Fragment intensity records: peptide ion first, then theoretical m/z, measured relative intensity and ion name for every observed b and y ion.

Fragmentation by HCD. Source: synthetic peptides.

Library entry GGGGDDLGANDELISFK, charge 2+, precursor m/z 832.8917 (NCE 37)
115.050 16 b2
147.113 57 y1
172.072 19 b3
229.093 10 b4
294.181 40 y2
344.120 27 b5
381.213 100 y3
459.147 10 b6
494.297 39 y4
607.381 16 y5
736.424 9 y6
851.451 12 y7
965.494 13 y8
1036.531 8 y9
1093.552 46 y10

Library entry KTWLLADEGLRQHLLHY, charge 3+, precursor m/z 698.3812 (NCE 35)
182.081 8 y1
230.150 13 b2
319.140 100 y2
416.229 3 b3
432.224 15 y3
529.313 5 b4
545.308 5 y4
568.820 3 y9²⁺
633.341 10 y10²⁺
682.367 3 y5
690.855 2 y11²⁺
706.388 2 b12²⁺
713.434 1 b6
726.373 7 y12²⁺
774.918 9 b13²⁺
782.915 13 y13²⁺
810.426 1 y6
828.461 4 b7
831.460 9 b14²⁺
839.457 8 y14²⁺
888.002 4 b15²⁺
932.497 8 y15²⁺
966.527 2 y7
983.021 6 y16²⁺
1136.632 3 y9
1265.675 2 y10
1380.702 1 y11

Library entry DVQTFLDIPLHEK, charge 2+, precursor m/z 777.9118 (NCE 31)
147.113 8 y1
215.103 28 b2
276.155 6 y2
343.161 31 b3
413.214 31 y3
444.209 26 b4
526.298 4 y4
556.311 4 y9²⁺
591.277 4 b5
606.835 2 y10²⁺
623.351 100 y5
670.864 6 y11²⁺
704.361 6 b6
736.435 41 y6
819.388 5 b7
851.462 49 y7
932.472 3 b8
964.546 53 y8
1111.615 39 y9
1212.662 43 y10
1340.721 5 y11

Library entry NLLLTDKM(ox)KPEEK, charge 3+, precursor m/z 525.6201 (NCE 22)
147.113 1 y1
228.134 26 b2
276.155 7 y2
315.676 1 y5²⁺
341.218 12 b3
389.194 1 y6²⁺
453.242 5 y7²⁺
454.302 2 b4
473.257 1 b8²⁺
502.251 2 y4
510.755 2 y8²⁺
537.305 1 b9²⁺
555.350 1 b5
561.279 11 y9²⁺
585.831 2 b10²⁺
617.821 42 y10²⁺
630.346 1 y5
650.352 9 b11²⁺
670.377 1 b6
674.363 100 y11²⁺
714.874 2 b12²⁺
730.905 4 y12²⁺
777.381 1 y6
905.476 1 y7
1073.602 1 b9

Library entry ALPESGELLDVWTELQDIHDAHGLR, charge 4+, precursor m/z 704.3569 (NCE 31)
175.119 21 y1
185.128 25 b2
282.181 13 b3
345.224 12 y3
403.207 10 y7²⁺
459.749 15 y8²⁺
482.283 15 y4
581.292 18 y10²⁺
637.834 31 y11²⁺
668.347 20 y6
702.355 44 y12²⁺
752.879 100 y13²⁺
805.406 25 y7
845.918 60 y14²⁺
877.433 18 y23³⁺
895.453 11 y15²⁺
918.490 11 y8
952.966 25 y16²⁺
1033.517 13 y9
1161.576 11 y10

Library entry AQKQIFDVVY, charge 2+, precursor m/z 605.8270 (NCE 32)
182.081 100 y1
200.103 26 b2
281.150 73 y2
328.198 7 b3
416.222 44 b7²⁺
456.257 25 b4
465.756 8 b8²⁺
569.341 29 b5
716.409 14 b6
831.436 87 b7
930.504 80 b8
1011.551 7 y8
1029.573 8 b9

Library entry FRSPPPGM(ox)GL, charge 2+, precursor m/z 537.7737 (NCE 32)
132.102 12 y1
189.123 26 y2
293.161 21 b5²⁺
304.177 16 b2
336.159 12 y3
341.687 4 b6²⁺
370.198 23 b7²⁺
391.209 19 b3
393.180 2 y4
443.716 21 b8²⁺
472.226 9 b9²⁺
488.262 11 b4
490.233 23 y5
585.314 23 b5
587.286 23 y6
682.367 4 b6
684.339 8 y7
739.389 100 b7
771.371 2 y8
886.424 23 b8
927.472 1 y9
943.445 15 b9

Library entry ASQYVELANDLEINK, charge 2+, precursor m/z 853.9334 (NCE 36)
147.113 24 y1
159.076 16 b2
261.156 100 y2
287.135 70 b3
374.240 60 y3
450.198 51 b4
503.282 56 y4
549.267 9 b5
616.366 35 y5
678.309 4 b6
731.393 19 y6
845.436 34 y7
916.473 52 y8
1029.557 27 y9
1158.600 37 y10
1204.584 3 b11
1257.668 23 y11
1420.732 5 y12

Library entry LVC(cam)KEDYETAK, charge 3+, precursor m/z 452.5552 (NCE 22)
147.113 1 y1
213.160 10 b2
218.150 1 y2
224.624 1 y4²⁺
251.146 1 b4²⁺
306.155 1 y5²⁺
315.668 1 b5²⁺
319.198 2 y3
363.669 1 y6²⁺
373.181 1 b6²⁺
373.190 1 b3
448.240 2 y4
454.713 1 b7²⁺
492.238 2 y8²⁺
501.285 1 b4
519.234 1 b8²⁺
569.758 1 b9²⁺
572.253 100 y9²⁺
605.276 1 b10²⁺
611.304 2 y5
621.787 32 y10²⁺
630.328 1 b5
726.330 1 y6
745.355 1 b6
855.373 2 y7
983.468 1 y8
1037.461 1 b8

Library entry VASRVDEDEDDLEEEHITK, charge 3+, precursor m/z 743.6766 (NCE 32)
147.113 36 y1
171.113 39 b2
248.160 33 y2
498.303 25 y4
499.761 12 y8²⁺
501.230 11 b9²⁺
558.744 15 b10²⁺
616.257 24 b11²⁺
627.346 22 y5
628.341 47 b6
756.389 44 y6
757.384 32 b7
872.411 48 b8
885.431 86 y7
934.893 18 b16²⁺
998.515 22 y8
1001.453 14 b9
1029.958 11 y17²⁺
1065.477 19 y18²⁺
1116.480 27 b10
1231.507 100 b11

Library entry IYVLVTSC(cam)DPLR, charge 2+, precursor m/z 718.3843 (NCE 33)
175.119 32 y1
277.155 100 b2
288.203 3 y2
376.223 76 b3
385.256 69 y3
489.307 10 b4
500.283 4 y4
660.313 11 y5
747.345 29 y6
848.393 96 y7
947.461 68 y8
1060.546 58 y9
1159.614 29 y10

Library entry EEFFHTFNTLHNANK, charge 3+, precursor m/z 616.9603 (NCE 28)
147.113 40 y1
259.092 55 b2
261.156 18 y2
292.151 43 y5²⁺
332.193 9 y3
348.693 8 y6²⁺
399.217 12 y7²⁺
406.161 16 b3
446.236 37 y4
456.238 5 y8²⁺
529.773 12 y9²⁺
580.296 41 y10²⁺
583.295 100 y5
648.826 99 y11²⁺
690.288 4 b5
696.379 24 y6
702.323 5 b11²⁺
722.360 35 y12²⁺
759.344 5 b12²⁺
791.336 4 b6
794.863 8 b13²⁺
795.894 66 y13²⁺
797.426 14 y7
851.884 18 b14²⁺
860.416 12 y14²⁺
911.469 12 y8
1052.447 6 b8
1058.538 8 y9
1153.495 7 b9
1159.585 10 y10
1266.579 4 b10

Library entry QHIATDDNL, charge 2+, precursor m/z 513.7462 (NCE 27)
132.102 53 y1
246.145 24 y2
266.125 30 b2
276.150 2 b5²⁺
333.664 11 b6²⁺
379.209 46 b3
391.177 39 b7²⁺
448.199 24 b8²⁺
450.246 40 b4
551.294 33 b5
577.246 5 y5
666.321 42 b6
761.368 2 y7
781.348 78 b7
895.390 100 b8

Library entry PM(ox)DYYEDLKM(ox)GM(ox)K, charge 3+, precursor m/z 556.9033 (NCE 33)
147.113 31 y1
245.095 48 b2
313.654 20 y5²⁺
351.170 19 y3
360.122 48 b3
370.196 100 y6²⁺
427.709 12 y7²⁺
492.230 4 y8²⁺
498.205 35 y4
523.186 67 b4
573.762 23 y9²⁺
626.300 30 y5
655.294 15 y10²⁺
686.249 53 b5
712.807 27 y11²⁺
739.384 13 y6
786.325 15 y12²⁺
815.292 15 b6
854.411 14 y7
930.319 63 b7
983.454 14 y8
1043.403 4 b8
1146.517 4 y9